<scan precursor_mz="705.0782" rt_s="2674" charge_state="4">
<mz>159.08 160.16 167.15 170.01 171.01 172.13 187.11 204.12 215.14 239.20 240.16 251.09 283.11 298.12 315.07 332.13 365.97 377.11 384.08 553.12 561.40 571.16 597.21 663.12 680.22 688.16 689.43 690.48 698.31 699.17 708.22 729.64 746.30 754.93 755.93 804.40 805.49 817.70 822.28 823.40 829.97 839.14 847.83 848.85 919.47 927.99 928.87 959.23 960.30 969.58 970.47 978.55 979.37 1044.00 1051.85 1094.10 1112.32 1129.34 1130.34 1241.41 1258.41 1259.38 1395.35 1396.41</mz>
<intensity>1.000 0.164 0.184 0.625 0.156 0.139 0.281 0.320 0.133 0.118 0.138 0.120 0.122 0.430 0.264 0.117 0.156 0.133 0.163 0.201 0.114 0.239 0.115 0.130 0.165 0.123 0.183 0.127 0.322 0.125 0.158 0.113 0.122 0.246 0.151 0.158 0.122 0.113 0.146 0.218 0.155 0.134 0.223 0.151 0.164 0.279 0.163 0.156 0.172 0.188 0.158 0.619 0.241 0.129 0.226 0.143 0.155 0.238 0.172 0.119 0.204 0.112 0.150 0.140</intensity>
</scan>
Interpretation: WQQGNTFTC(cam)SVLHEGLHNHH(cam)TEK
Match confidence: low
Other possibilities: WQQGNTFTC(cam)SVLHEGLHNHHTEK(cam) - very low; WQQGNTFTC(cam)SVLHEGLHNH(cam)HTEK - very low; WQQGNTFTC(cam)SVLHEGLHNHHTE(cam)K - very low
The fragments leave the site open.
Precursor neutral mass: 2816.284 Da
Interpreted peaks (best match):
159.08 → imm. W
298.12 → b(2)-NH3
315.07 → b(2)
377.11 → y(3)
553.12 → y(4)-H2O
571.16 → y(4)
597.21 → b(5)-NH3
698.31 → y(11)^2
708.22 → y(5)
754.93 → y(12)^2
804.40 → y(13)^2
822.28 → y(6)
847.83 → y(14)^2
927.99 → y(15)^2
959.23 → y(7)
978.55 → y(16)^2
1051.85 → y(17)^2
1112.32 → y(9)-NH3
1129.34 → y(9)
1130.34 → y(9) isotope
1241.41 → y(10)-NH3
1258.41 → y(10)
1259.38 → y(10) isotope
1395.35 → y(11)
1396.41 → y(11) isotope

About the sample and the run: Organism(s): Plasmodium berghei ANKA. The sample: strain: ANKA; material: purified gametocytes; extract: co-immunoprecipitation, on-bead trypsin digest. Proteolytic enzyme: trypsin. The instrument used was Orbitrap Fusion Lumos. Fragments were measured at unit resolution, so match them within 0.5 m/z.